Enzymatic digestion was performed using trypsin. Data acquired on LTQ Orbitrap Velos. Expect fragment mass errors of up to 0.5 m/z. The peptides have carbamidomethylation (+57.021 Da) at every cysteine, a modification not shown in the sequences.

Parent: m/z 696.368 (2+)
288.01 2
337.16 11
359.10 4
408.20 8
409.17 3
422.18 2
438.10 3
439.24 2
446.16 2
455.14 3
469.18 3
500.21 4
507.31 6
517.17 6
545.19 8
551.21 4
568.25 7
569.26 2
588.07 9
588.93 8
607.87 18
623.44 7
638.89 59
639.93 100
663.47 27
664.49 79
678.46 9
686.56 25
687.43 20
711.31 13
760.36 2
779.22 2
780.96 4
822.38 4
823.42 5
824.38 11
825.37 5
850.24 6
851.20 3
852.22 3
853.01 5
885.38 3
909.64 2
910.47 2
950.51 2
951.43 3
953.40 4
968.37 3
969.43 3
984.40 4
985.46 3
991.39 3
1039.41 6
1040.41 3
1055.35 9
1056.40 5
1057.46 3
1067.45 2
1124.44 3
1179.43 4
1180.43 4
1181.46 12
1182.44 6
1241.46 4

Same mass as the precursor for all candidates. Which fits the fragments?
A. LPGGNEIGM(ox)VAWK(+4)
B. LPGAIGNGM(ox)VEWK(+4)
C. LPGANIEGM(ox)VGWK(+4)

A, peptide LPGGNEIGM(ox)VAWK(+4). Match counts for b and y ions: 16 for A, 7 for B and 6 for C.

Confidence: confident
Assigned peaks: {"337.16": "y2", "408.20": "y3", "409.17": "y3 isotope", "422.18": "b5-NH3", "507.31": "y4", "551.21": "b6-NH3", "568.25": "b6", "569.26": "b6 isotope", "639.93": "y12 2+", "711.31": "y6", "824.38": "y7", "825.37": "y7 isotope", "885.38": "b9", "953.40": "y8", "984.40": "b10", "985.46": "b10 isotope", "1055.35": "b11", "1056.40": "b11 isotope", "1067.45": "y9", "1124.44": "y10", "1181.46": "y11", "1182.44": "y11 isotope", "1241.46": "b12"}